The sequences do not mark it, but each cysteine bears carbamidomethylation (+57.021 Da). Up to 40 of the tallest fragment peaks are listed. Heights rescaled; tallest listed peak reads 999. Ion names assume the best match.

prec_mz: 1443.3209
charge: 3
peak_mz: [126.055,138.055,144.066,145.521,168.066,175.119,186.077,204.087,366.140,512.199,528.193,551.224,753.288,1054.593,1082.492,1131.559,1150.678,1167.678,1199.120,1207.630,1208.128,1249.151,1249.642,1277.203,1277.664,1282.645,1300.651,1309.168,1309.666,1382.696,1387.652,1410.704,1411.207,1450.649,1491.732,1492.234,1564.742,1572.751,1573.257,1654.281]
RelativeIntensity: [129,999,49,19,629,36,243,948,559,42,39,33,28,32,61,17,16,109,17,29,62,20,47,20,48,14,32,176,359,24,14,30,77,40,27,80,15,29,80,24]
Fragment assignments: y1 +R at 175.119; y4 +NM[Oxidation]D at 551.224; y6 +SD at 753.288; b9 at 1054.593; b10 +L at 1167.678; oxonium HexNAc fragment at 138.055; oxonium HexNAc fragment at 144.066; oxonium HexNAc-2H2O at 168.066; oxonium HexNAc-H2O at 186.077; oxonium HexNAc at 204.087; oxonium HexHexNAc at 366.140; oxonium Hex2HexNAc at 528.193; Y0(2+) at 1207.630; Y1(2+) at 1309.168; Y2(2+) at 1410.704; Y3(2+) at 1491.732; Y4(2+) at 1572.751; Y0(2+) iso1 at 1208.128; Y1(2+) iso1 at 1309.666; Y2(2+) iso1 at 1411.207; Y3(2+) iso1 at 1492.234; Y4(2+) iso1 at 1573.257
Suggested sequence: KIESINQQLLPLGNISDNM[Oxidation]DR, glycosylated (about 1914 Da of glycan, composition uncertain) (prob. 0.90)

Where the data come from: Species sampled: Homo sapiens. Enzymatic digestion was performed using trypsin. Source instrument: Q Exactive HF.